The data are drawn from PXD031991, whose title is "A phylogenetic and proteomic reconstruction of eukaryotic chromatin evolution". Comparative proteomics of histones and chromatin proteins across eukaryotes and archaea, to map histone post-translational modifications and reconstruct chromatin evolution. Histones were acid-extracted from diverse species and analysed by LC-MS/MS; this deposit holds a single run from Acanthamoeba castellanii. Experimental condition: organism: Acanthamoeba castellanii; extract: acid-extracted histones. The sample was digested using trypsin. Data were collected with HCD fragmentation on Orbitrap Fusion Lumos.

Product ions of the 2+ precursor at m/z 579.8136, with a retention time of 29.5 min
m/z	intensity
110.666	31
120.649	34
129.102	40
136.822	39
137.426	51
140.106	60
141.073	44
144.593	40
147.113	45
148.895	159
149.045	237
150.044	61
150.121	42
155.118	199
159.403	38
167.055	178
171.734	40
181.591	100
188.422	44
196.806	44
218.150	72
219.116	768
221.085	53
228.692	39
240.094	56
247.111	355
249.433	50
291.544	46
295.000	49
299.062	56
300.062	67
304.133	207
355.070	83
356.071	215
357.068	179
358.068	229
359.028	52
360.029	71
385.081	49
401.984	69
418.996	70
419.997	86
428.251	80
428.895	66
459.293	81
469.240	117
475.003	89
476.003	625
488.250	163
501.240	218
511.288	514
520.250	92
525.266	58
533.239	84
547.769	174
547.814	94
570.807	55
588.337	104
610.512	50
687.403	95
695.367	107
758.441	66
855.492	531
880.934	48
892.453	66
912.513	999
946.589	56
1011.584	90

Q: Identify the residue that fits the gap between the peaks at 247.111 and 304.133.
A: The spacing comes out at 57.022. That corresponds to glycine (G), residue mass 57.021.

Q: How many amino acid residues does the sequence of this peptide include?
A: The peptide is 11 residues long.

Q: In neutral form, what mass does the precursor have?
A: From (m/z − 1.00728) × 2 we get 1157.613 Da.

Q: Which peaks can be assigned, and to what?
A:
ion	m/z
y1	147.113
y2	218.150
y4	459.293
y5	588.337
y6	687.403
y7	758.441
y8	855.492
y8++	428.251
y9	912.513
y10	1011.584
b2	247.111
b3	304.133
y1-H2O	129.102
a2	219.116
precursor-CH4SO++	547.814
precursor-H2O++	570.807
PAVEQ internal	525.266

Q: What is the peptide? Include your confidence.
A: M[+15.9949]VGPAVEQIAK (confidence 99%)

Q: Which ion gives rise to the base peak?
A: m/z 912.513 = y9; the last 9 residues (GPAVEQIAK), charge 1+.

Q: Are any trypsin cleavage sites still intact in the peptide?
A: Count: 0.

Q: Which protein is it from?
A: Thioredoxin (trxA2, A0A060HW80, Nitrososphaera viennensis), residues 41 to 51.